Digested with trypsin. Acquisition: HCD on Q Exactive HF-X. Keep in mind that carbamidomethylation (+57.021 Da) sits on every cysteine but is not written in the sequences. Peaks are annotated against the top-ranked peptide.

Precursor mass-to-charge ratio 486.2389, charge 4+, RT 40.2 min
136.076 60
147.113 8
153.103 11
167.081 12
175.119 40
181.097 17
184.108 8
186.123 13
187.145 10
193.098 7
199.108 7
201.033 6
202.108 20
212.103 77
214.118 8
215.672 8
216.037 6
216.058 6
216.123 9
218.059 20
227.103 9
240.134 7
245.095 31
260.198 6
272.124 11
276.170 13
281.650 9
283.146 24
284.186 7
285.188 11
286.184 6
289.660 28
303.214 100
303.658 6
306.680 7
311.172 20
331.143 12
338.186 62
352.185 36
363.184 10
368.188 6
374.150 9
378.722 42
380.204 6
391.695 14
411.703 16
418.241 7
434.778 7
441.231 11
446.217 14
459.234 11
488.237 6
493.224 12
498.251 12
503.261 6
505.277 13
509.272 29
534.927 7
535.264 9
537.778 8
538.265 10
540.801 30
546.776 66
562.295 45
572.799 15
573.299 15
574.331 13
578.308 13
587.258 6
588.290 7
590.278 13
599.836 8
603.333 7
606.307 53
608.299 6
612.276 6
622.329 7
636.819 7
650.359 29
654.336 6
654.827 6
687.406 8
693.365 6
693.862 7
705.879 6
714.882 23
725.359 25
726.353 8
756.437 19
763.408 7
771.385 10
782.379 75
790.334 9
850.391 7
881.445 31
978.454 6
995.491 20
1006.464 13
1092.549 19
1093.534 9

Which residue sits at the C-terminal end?
The residue is arginine (R).

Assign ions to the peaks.
y1	175.119
y2	303.214
y3	418.241
y4	505.277
y5	562.295
y5++	281.650
y6	725.359
y6++	363.184
y7	782.379
y7++	391.695
y8	881.445
y8++	441.231
y9	995.491
y9++	498.251
y10	1092.549
y10++	546.776
y12+++	446.217
b2	276.170
b4	493.224
b5	606.307
b5++	303.658
b6++	352.185
b7	850.391
y2-NH3	286.184
y9-NH3	978.454
y10-H2O++	537.778
y10-NH3++	538.265
b5-H2O	588.290
internal PN-CO	184.108
internal KG	186.123
internal PN	212.103
internal NV	214.118
internal GC	218.059
internal PM(+15.99)	245.095
internal PNV	311.172
internal GCL	331.143
immonium Y	136.076

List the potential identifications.
FKGCLPM(+15.99)PNVGYGSDKR [almost certain]

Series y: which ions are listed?
y1, y2, y3, y4, y5, y6, y7, y8, y9, y10 and y12.

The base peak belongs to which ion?
Peak m/z 303.214 -> y2: the last 2 residues (KR), charge 1+.